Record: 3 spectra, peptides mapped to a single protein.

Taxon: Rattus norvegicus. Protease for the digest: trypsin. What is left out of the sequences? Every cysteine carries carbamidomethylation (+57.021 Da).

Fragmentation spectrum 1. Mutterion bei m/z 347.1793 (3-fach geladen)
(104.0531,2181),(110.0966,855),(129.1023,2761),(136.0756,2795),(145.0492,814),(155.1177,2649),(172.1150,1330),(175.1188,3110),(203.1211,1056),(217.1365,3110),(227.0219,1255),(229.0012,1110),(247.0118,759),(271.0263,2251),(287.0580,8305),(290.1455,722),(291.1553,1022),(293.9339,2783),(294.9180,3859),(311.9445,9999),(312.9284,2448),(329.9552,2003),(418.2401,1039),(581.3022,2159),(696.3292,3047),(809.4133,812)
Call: VMLDYKDR
Certainty: 0.99
Next best: none found
Labelled peaks:
104.0531: M immonium
136.0756: Y immonium
175.1188: y1+
203.1211: a2+
290.1455: y2+
291.1553: y4++
418.2401: y3+
581.3022: y4+
696.3292: y5+
809.4133: y6+

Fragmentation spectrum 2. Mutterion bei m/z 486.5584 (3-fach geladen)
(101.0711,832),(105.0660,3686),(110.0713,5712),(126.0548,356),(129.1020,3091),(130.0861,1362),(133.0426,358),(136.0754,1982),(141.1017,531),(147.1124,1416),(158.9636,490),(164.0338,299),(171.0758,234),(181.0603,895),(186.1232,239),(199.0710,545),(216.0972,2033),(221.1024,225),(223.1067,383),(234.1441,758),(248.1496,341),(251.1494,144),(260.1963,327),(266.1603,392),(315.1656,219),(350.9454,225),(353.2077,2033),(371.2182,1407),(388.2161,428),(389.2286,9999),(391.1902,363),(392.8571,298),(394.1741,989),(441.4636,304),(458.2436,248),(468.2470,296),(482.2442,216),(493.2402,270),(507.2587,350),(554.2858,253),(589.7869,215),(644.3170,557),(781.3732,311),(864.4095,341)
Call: SQSQVM[Oxidation]HHICSK
Certainty: 0.99
Next best: none found
Labelled peaks:
101.0711: Q immonium
110.0713: H immonium
129.1020: y1-H2O+
130.0861: y1-NH3+
133.0426: C(cam) immonium
147.1124: y1+
199.0710: b2-NH3+
216.0972: b2+
234.1441: y2+
315.1656: int(SQV)
391.1902: y6++
394.1741: y3+
507.2587: y4+
644.3170: y5+
781.3732: y6+
864.4095: y7-CH4SO+

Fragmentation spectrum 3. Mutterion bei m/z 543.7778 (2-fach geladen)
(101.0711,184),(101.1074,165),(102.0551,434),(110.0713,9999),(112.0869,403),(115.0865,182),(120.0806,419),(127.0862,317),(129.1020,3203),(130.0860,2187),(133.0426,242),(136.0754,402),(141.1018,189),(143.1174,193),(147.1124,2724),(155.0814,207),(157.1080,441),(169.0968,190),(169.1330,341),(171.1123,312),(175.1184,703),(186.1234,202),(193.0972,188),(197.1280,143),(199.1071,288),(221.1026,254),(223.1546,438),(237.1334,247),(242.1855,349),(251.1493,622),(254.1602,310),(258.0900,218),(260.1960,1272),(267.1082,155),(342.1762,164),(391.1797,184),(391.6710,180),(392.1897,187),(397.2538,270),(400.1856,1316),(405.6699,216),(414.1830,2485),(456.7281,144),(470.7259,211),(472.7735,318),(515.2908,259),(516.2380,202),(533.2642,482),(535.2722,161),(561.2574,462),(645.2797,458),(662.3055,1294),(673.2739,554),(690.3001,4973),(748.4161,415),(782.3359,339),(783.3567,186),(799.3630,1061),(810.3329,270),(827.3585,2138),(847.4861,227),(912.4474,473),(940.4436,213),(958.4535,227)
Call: RPCFEHLK
Certainty: 0.99
Next best: none found
Labelled peaks:
101.1074: K immonium
102.0551: E immonium
110.0713: H immonium
112.0869: R-NH3 immonium
120.0806: F immonium
129.1020: y1-H2O+
130.0860: y1-NH3+
133.0426: C(cam) immonium
147.1124: y1+
223.1546: int(HL-CO)
237.1334: b2-NH3+
242.1855: y2-H2O+
251.1493: int(HL)
254.1602: b2+
258.0900: int(PC)
260.1960: y2+
267.1082: int(EH)
397.2538: y3+
405.6699: b6-NH3++
414.1830: b6++
470.7259: b7++
533.2642: a4+
561.2574: b4+
662.3055: a5+
673.2739: b5-NH3+
690.3001: b5+
799.3630: a6+
810.3329: b6-NH3+
827.3585: b6+
912.4474: a7+
940.4436: b7+

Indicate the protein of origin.
Afamin (Afm, P36953).

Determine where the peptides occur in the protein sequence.
VMLDYKDR (69-76), SQSQVMHHICSK (280-291), RPCFEHLK (507-514).

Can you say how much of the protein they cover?
Coverage: 28 of 608 residues, 5%.